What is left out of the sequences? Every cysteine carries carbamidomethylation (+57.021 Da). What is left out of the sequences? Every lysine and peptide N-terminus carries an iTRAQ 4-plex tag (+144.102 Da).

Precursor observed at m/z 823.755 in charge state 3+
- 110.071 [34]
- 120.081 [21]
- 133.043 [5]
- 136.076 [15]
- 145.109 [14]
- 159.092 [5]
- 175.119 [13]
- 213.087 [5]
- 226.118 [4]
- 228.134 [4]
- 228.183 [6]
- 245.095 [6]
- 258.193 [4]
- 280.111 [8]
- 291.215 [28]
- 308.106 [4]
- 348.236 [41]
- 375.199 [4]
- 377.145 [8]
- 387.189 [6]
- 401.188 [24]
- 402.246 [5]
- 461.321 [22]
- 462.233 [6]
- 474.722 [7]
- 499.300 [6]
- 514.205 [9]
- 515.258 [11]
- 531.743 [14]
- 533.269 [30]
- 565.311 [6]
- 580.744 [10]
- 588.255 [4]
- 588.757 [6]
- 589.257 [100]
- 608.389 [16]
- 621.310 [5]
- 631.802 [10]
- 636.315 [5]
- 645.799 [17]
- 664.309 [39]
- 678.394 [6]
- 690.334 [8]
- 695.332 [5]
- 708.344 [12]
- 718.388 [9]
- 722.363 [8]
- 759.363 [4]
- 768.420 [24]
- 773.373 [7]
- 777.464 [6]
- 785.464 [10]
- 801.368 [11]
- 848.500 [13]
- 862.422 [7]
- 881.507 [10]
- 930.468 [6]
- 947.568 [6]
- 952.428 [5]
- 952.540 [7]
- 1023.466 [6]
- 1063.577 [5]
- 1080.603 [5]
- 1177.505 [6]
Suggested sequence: TESAMHFNDLVQAICFLGK
Reliability: 99%
Alternative assignments: none
Chemical formula: C104[13C]6H173N27[15N]2O31S2
Matched intensity: 73%
Bond coverage: 17 of 18
Protein match: Inactive serine protease 54 (Prss54, Q7M756)
Measured neutral mass: 2468.243 Da
Order taken from the database: T1-E2
Marked peaks:
291.215	y1
348.236	y2
461.321	y3
608.389	y4
768.420	y5
881.507	y6
952.540	y7
1080.603	y8
375.199	b2
462.233	b3
533.269	b4
664.309	b5
801.368	b6
401.188	b6^2
474.722	b7^2
531.743	b8^2
1177.505	b9
589.257	b9^2
645.799	b10^2
695.332	b11^2
759.363	b12^2
1063.577	y8-17
515.258	b4-18
580.744	b9-17^2
636.315	a5
773.373	a6
228.134	internal VQ
280.111	internal CF-28
308.106	internal CF
377.145	internal FND
514.205	internal HFND
110.071	immonium H
120.081	immonium F
133.043	immonium C(cam)
145.109	cleaved tag

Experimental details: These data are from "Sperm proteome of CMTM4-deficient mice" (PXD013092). Sample: Mus musculus. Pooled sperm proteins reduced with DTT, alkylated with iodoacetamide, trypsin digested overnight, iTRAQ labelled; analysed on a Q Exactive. Recorded for this sample: material: sperm; itraq mix: Cmtm4 knockout and wild type. The proteins were cleaved with trypsin. Run on Q Exactive.